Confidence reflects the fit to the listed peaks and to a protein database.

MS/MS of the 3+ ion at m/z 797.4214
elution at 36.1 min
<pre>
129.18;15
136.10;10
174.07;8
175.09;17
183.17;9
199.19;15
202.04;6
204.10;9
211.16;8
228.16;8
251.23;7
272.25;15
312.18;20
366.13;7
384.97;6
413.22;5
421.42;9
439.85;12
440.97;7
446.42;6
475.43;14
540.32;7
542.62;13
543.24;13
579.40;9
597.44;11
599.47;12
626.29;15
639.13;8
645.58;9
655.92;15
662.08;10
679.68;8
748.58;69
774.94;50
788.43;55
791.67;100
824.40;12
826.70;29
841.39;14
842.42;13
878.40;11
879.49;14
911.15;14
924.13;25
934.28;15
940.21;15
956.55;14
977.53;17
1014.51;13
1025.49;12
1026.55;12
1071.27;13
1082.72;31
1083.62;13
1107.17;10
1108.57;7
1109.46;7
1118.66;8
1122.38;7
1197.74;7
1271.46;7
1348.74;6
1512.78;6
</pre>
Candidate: LIWTSNRNVILMAHDGKEHR
Reliability: confident, 99%
PTMs: none; Calculated monoisotopic mass: 2389.2437 Da; Mass error: -0.6 ppm; From protein: WD repeat-containing protein 7 (Wdr7, Q920I9); Location: 1467-1486; Organism: Mus musculus; Residues the ladder does not order: T4-V9, H14-D15, G16-E18
Assigned peaks:
| m/z | ion |
|---|---|
| 175.09 | y1 |
| 199.19 | a2 |
| 312.18 | y2 |
| 413.22 | b3 |
| 439.85 | y7(2+) |
| 475.43 | y8(2+) |
| 543.24 | b9(2+) |
| 597.44 | y10(2+) or y15(3+) |
| 599.47 | b10(2+) |
| 626.29 | y5 |
| 655.92 | b11(2+) |
| 791.67 | p-H2O(3+) |
| 878.40 | y7 |
| 1082.72 | y18(2+) |
| 1108.57 | b19(2+) |
| 1197.74 | b10 |
| 1512.78 | b13 |

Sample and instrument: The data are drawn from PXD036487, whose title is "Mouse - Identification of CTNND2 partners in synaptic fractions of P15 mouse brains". Species of origin: Mus musculus. The study seeks binding partners of the synaptic protein CTNND2 (delta-catenin) in developing synapses. Synaptic membrane fractions from postnatal day 15 mouse brains were immunoprecipitated with an anti-CTNND2 antibody or control rabbit IgG, and the bound proteins were identified by LC-MS/MS. The sample: strain: Swiss; material: brain synaptic membrane fraction; time: postnatal day 15. The proteins underwent trypsin digestion. MS2 spectra: HCD, acquired on Orbitrap Fusion. MS2 resolution: low (0.5 m/z tolerance).